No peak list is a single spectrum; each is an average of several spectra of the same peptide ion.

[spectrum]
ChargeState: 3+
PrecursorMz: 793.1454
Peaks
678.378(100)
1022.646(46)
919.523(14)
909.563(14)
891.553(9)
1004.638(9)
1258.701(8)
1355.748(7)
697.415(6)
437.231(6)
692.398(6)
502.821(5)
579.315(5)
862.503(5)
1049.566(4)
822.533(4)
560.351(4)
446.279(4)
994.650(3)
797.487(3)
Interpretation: IIVKPSLASLPPLEGGLLQYLR
Certainty: 0.90
Modifications: none | Order not fixed by the main ion series: I1-A8, P12-E14, G16-L17, Q19-R22
Identified fragments: {"678.38": "y12(2+)", "1022.65": "b10", "919.52": "y8", "909.56": "b9", "891.55": "b9-18", "1004.64": "b10-18", "1258.70": "y11", "1355.75": "y12", "437.23": "internal-PPLE", "692.40": "y5", "502.82": "b10-18(2+)", "579.32": "y4", "862.50": "y7", "822.53": "b8", "560.35": "b11(2+)", "446.28": "b9-18(2+)", "994.65": "a10"}

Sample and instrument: The analysed material came from Zea mays. Fragmentation technique: CID.